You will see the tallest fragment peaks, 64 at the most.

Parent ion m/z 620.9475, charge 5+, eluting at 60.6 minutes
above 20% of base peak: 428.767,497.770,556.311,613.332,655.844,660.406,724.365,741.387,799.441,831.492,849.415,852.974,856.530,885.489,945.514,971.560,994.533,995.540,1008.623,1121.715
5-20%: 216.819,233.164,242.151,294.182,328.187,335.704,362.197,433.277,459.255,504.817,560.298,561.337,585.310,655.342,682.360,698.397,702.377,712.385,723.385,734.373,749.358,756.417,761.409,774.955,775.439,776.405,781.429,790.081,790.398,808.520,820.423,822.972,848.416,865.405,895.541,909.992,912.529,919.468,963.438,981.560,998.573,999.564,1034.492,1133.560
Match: VTNRNITLSLVANPSHLEAVDPVVQGKTK, probability 0.99
Calculated monoisotopic mass: 3099.7040 Da | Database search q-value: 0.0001 | Neutral mass: 3099.701 Da | Order taken from the database: V1-N5, L10-V11, P14-V20, G26-K29
Fragment matches:
433.28,y4
561.34,y5
660.41,y6
856.53,y8
428.77,y8^2
971.56,y9
852.97,y16^2
909.99,y17^2
945.51,y18^2
585.31,b5
698.40,b6
799.44,b7
912.53,b8
999.56,b9
781.43,b22^3
981.56,b9-H2O
Likely also present: TVLQRPLSLIQGPPGTGK (3+, m/z 621.37): y5 459.26, y6 556.31, y7 613.33, y8 741.39, b8 895.54, b9 1008.62, b10 1121.72

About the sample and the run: Biological source: Mus musculus. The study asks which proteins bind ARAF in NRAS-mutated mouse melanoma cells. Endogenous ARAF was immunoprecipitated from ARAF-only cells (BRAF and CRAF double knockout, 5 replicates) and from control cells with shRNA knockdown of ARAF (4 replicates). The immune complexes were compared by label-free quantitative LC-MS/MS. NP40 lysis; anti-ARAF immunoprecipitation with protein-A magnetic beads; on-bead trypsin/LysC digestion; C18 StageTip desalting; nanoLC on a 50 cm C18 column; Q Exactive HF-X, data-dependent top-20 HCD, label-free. Conditions of this sample: strain: NRAS-mutated mouse melanoma cells; material: cultured melanoma cells; medium: HAM F-12 with 10% fetal bovine serum; extract: anti-ARAF immunoprecipitation, on-bead tryptic digest. The digest was prepared with trypsin. Instrument used: Q Exactive HF-X. Fragmentation used: HCD.